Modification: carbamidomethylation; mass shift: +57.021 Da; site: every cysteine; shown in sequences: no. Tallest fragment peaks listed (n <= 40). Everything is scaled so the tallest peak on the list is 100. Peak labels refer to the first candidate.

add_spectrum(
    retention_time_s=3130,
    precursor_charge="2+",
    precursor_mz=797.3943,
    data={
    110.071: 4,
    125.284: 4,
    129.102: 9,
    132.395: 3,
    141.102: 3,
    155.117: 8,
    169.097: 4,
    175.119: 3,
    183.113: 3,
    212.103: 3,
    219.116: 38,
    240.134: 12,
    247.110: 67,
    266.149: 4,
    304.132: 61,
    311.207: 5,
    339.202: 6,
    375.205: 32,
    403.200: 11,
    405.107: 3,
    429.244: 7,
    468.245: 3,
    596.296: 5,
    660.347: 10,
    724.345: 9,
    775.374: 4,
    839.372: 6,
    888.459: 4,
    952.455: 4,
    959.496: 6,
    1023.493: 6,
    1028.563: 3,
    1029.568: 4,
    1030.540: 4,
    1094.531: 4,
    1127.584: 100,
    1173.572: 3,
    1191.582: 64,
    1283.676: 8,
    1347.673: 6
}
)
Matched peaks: y(1) (175.12), y(6) (724.35), y(7) (839.37), y(8) (952.46), y(9) (1023.49), y(10) (1094.53), y(11) (1191.58), y(11)++ (596.30), y(13) (1347.67), b(2) (247.11), b(3) (304.13), b(4) (403.20), y(4)-NH3 (429.24), y(6)-CH4SO (660.35), y(7)-CH4SO (775.37), y(8)-CH4SO (888.46), y(9)-CH4SO (959.50), y(11)-CH4SO (1127.58), y(11)-H2O (1173.57), y(13)-CH4SO (1283.68), b(2)-CH4SO (183.11), b(3)-CH4SO (240.13), b(4)-CH4SO (339.20), a(2) (219.12), a(4) (375.21), PA-CO internal (141.10), PA internal (169.10), PAALD internal (468.25)
Hits: {"M[Oxidation]VGVPAALDMM[Oxidation]LTGR": 0.50, "M[Oxidation]VGVPAALDM[Oxidation]MLTGR": 0.45}
The peaks do not settle the modification site.
Species: Homo sapiens
Observed mass: 1592.774 Da

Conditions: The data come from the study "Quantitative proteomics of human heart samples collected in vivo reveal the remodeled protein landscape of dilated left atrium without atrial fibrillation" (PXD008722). This one is from Homo sapiens. Sample conditions: material: right atrium biopsy; clinical group: mitral valve regurgitation; fraction: 12. The enzyme used for digestion was trypsin. How were the spectra acquired? On Q Exactive, using HCD.